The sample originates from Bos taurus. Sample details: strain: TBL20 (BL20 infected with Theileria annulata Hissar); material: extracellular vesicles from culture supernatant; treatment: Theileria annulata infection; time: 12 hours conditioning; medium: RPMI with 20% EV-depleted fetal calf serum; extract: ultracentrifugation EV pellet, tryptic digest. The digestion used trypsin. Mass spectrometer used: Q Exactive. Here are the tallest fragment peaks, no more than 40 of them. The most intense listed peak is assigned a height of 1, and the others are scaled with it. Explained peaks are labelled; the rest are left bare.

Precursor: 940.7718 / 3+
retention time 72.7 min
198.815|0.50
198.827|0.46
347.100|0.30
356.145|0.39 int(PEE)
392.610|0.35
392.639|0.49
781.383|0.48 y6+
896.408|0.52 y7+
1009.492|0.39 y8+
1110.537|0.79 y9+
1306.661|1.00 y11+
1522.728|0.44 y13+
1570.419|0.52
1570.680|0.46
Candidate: AC[Carbamidomethyl]PEEPLEC[Carbamidomethyl]IVTDPVTLDQYDLSR
How sure: high
Other candidates: none
PTMs: carbamidomethylation on C2 and carbamidomethylation on C9; Formula: C120H190N30O44S2; Precursor mass error: -2.1 ppm; Backbone bonds with an ion: 6 of 23; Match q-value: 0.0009; Protein match: Cation-independent mannose-6-phosphate receptor (IGF2R, P08169); Position in protein: 767-790; Measured neutral mass: 2819.294 Da; Peptide ends: one end was not made by the enzyme; Stretches of unproven order: A1-V11, T12-D13, P14-V15, Q19-R24